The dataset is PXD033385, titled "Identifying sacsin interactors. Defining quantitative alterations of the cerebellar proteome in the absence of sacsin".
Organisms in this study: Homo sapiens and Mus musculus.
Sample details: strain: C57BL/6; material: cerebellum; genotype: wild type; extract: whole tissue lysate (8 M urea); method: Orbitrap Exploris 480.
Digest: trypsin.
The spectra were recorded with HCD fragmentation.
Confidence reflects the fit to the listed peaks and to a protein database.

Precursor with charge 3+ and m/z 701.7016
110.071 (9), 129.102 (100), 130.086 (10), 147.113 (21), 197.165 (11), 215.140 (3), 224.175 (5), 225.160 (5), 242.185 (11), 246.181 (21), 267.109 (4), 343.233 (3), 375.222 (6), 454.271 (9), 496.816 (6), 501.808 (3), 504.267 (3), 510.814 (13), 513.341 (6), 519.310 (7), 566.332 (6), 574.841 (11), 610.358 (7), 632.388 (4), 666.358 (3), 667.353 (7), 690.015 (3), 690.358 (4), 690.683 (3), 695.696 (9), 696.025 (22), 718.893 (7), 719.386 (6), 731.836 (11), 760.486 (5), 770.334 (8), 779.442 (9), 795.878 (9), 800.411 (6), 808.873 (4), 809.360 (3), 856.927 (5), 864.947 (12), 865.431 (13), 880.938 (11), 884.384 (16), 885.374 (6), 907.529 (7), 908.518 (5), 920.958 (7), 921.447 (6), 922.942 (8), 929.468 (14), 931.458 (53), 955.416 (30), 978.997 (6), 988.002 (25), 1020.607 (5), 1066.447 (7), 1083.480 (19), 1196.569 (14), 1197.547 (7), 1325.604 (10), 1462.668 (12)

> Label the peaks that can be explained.
y1 (147.11), y2 (246.18), y3 (375.22), y4 (504.27), y6 (770.33), y7 (884.38), y8 (955.42), y9 (1083.48), y10 (1196.57), y11 (1325.60), y12 (1462.67), y12^2 (731.84), y13^2 (795.88), y15^2 (880.94), y16^2 (931.46), y17^2 (988.00), b2 (242.19), b3 (343.23), b5 (513.34), b8 (907.53), b8^2 (454.27), b9 (1020.61), b9^2 (510.81), b10^2 (574.84), b11^2 (610.36), b13^2 (718.89), b14^2 (800.41), b15^2 (864.95), b16^2 (929.47), b17^2 (979.00), y1-H2O (129.10), y1-NH3 (130.09), y9-NH3 (1066.45), y16-NH3^2 (922.94), b2-H2O (224.18), b2-NH3 (225.16), b7-H2O (760.49), b9-H2O^2 (501.81), b10-NH3^2 (566.33), b16-NH3^2 (920.96), prec-H2O^3 (695.70), prec-NH3^3 (696.03), LT internal (215.14), HE internal (267.11), immonium H (110.07)

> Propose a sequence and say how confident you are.
KLTGIKHELQANCYEEVK 0.99

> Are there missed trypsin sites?
2, located after K1 and K6.

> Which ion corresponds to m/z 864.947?
The ion b15^2 gives the peak at m/z 864.947; it corresponds to the first 15 residues (KLTGIKHELQANCYE), charge 2+.

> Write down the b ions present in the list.
b2, b3, b5, b8, b9, b10, b11, b13, b14, b15, b16 and b17.